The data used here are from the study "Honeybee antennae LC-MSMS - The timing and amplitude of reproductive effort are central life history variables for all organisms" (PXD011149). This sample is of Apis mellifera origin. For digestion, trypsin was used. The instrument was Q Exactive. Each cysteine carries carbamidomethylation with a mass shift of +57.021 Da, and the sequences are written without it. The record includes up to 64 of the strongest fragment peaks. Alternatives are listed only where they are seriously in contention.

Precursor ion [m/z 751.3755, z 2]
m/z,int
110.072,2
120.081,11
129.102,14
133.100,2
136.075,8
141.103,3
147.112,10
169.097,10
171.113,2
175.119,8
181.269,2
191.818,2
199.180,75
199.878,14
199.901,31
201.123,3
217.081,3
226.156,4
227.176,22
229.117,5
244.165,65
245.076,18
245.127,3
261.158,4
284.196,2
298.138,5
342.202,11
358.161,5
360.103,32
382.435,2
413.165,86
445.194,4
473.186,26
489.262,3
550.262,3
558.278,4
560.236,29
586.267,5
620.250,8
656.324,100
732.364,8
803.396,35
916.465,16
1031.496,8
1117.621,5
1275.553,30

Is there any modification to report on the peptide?
The answer is no.

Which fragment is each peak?
  147.11 y1
  244.17 y2
  656.32 y6
  803.40 y7
  916.47 y8
  1031.50 y9
  1275.55 y11
  227.18 b2
  342.20 b3
  586.27 b5
  129.10 y1-H2O
  226.16 y2-H2O
  199.18 a2
  558.28 a5
  141.10 internal PA-CO
  169.10 internal PA
  201.12 internal ID-CO
  217.08 internal DE-CO
  229.12 internal ID
  245.08 internal DE
  245.13 internal FP
  261.16 internal LF
  298.14 internal PAE
  358.16 internal IDE
  360.10 internal DED
  413.17 internal PAED
  473.19 internal IDED
  120.08 imm F

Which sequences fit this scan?
LIDEDLFPAEDPK [very strong]

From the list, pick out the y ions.
y1, y2, y6, y7, y8, y9 and y11.

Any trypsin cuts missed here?
Missed cleavages: none.